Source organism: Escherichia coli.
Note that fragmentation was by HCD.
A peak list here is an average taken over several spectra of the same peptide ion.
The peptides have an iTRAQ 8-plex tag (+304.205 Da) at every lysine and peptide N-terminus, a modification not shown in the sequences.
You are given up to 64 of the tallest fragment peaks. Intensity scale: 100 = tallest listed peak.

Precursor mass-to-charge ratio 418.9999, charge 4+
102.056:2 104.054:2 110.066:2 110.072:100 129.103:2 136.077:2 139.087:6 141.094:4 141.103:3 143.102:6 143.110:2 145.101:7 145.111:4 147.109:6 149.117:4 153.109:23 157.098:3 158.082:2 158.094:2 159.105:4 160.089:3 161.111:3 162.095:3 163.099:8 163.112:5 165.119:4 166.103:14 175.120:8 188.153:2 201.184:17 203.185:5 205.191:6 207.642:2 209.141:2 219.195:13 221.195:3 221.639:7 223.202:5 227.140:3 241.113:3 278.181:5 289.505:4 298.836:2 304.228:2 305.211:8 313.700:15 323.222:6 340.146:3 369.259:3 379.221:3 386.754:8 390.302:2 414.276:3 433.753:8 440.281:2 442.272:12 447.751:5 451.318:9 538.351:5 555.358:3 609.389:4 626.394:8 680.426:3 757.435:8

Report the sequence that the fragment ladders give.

With a charge of 4+, the precursor at m/z 418.9999 amounts to 1671.970 Da as a neutral molecule.

y ions in order from the C-terminus, measured from water plus a proton (19.018):
y1 451.318: +432.300 = K(+304.21)
y2 538.351: +87.033 = S
y3 609.389: +71.038 = A
y4 680.426: +71.037 = A
Intact peptide (MH+) less the final y ion: 992.55 = residues left unassigned

Here is the b series, read from the N-terminus and starting from a proton (1.007):
b1 442.272: +441.265 = H with the terminal +304.21
b2 555.358: +113.086 = L/I
b3 626.394: +71.036 = A
b4 757.435: +131.041 = M

Joining the ladders at b 757.435 and y 680.426: 236.12 = a gap, perhaps H + V

Sequence with mass gaps: HLAM{236.12}AASK. L stands for leucine or isoleucine, which have the same mass.

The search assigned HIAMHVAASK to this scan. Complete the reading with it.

236.12: HV, 236.127 by calculation
Total: 1671.970 Da calculated, 1671.970 Da from the precursor.

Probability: 0.99
Labelled peaks: 110.072 (imm H); 313.700 (b3 2+); 442.272 (b1); 451.318 (y1); 305.211 (tag ion); 626.394 (b3); 757.435 (b4); 221.639 (b1 2+); 447.751 (b5 2+); 538.351 (y2); 278.181 (b2 2+); 609.389 (y3); 555.358 (b2); 680.426 (y4); 414.276 (a1); 340.146 (int. AMH); 379.221 (b4 2+); 298.836 (b5 3+); 104.054 (imm M)